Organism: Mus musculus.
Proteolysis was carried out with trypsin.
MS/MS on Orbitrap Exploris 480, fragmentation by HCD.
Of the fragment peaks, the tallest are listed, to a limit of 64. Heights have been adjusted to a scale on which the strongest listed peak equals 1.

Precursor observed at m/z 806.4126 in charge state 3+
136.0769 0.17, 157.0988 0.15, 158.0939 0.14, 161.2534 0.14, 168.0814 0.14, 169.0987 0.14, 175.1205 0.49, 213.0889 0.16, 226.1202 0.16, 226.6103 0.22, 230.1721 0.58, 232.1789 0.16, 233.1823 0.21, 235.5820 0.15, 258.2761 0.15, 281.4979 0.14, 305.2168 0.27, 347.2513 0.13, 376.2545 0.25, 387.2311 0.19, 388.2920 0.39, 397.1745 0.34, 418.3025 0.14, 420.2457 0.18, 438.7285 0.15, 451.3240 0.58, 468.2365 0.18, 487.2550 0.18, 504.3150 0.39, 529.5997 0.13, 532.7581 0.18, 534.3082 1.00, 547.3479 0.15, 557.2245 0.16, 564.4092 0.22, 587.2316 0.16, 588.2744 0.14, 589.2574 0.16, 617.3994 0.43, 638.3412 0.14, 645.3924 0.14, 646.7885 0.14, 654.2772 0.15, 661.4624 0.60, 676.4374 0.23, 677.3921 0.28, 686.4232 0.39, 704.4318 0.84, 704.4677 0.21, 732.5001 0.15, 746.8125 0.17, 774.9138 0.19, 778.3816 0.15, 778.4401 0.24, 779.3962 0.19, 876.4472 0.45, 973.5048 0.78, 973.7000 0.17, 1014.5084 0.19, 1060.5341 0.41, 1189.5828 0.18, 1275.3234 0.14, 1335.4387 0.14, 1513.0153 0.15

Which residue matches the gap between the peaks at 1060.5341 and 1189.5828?
Gap: 129.0487 | Match: glutamate (E) | Residue mass: 129.0426

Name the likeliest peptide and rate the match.
(+304.21)-AQLSPPSDQESPPSSETSIR [secure]

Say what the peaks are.
y1-17 = 158.0939 | y1 = 175.1205 | cleaved tag = 305.2168 | b1 = 376.2545 | int(PPSD) = 397.1745 | y8^2 = 438.7285 | y9^2 = 487.2550 | b2 = 504.3150 | int(PSDQE) = 557.2245 | b3 = 617.3994 | int(PPSDQE) = 654.2772 | a4 = 676.4374 | b4-18 = 686.4232 | b4 = 704.4318 | y7 = 779.3962 | y8 = 876.4472 | y9 = 973.5048 | y10 = 1060.5341 | y11 = 1189.5828

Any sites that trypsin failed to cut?
No site was missed.

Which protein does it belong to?
Chloride channel protein 2 (Clcn2, Q9R0A1), residues 663 to 682.

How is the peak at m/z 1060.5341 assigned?
Identity of m/z 1060.5341: y10 - the last 10 residues (SPPSSETSIR), charge 1+.